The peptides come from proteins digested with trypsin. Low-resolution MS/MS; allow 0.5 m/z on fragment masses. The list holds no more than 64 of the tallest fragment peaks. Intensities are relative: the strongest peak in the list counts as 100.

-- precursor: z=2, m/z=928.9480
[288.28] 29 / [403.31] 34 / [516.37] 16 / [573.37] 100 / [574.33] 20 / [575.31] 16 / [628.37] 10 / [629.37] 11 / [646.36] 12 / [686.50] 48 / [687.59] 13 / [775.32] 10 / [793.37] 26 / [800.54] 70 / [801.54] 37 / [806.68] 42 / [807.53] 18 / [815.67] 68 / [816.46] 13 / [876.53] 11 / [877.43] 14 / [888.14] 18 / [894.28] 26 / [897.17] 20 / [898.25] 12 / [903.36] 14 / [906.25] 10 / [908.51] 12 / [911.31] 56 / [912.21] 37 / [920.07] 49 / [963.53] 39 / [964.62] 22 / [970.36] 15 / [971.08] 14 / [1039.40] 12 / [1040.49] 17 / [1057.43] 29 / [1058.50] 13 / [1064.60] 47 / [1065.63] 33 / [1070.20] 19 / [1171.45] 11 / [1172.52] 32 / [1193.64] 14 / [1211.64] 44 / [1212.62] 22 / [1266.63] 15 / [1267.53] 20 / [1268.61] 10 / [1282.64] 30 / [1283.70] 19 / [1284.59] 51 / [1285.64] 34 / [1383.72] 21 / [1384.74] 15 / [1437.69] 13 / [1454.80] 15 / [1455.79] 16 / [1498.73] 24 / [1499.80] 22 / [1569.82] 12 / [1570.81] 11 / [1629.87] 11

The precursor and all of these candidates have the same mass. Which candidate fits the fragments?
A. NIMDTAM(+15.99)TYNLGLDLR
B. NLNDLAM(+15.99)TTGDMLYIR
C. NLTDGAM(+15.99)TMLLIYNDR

Option A: NIMDTAM(+15.99)TYNLGLDLR.

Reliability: 99%
Matched peaks: 288.28: y2, 403.31: y3, 516.37: y4, 573.37: y5, 574.33: y5 iso1, 575.31: b5, 628.37: b6-H2O, 629.37: b6-NH3, 646.36: b6, 686.50: y6, 687.59: y6 iso1, 775.32: b7-H2O, 793.37: b7, 800.54: y7, 801.54: y7 iso1, 815.67: y14^2, 877.43: b8-NH3, 894.28: b8, 920.07: p-H2O^2, 963.53: y8, 964.62: y8 iso1, 1039.40: b9-H2O, 1040.49: b9-NH3, 1057.43: b9, 1058.50: b9 iso1, 1064.60: y9, 1065.63: y9 iso1, 1171.45: b10, 1193.64: y10-H2O, 1211.64: y10, 1212.62: y10 iso1, 1266.63: b11-H2O, 1267.53: b11-NH3, 1268.61: b11-NH3 iso1, 1282.64: y11, 1283.70: y11 iso1, 1284.59: b11, 1285.64: b11 iso1, 1383.72: y12, 1384.74: y12 iso1, 1437.69: b13-NH3, 1454.80: b13, 1455.79: b13 iso1, 1498.73: y13, 1499.80: y13 iso1, 1569.82: b14, 1570.81: b14 iso1, 1629.87: y14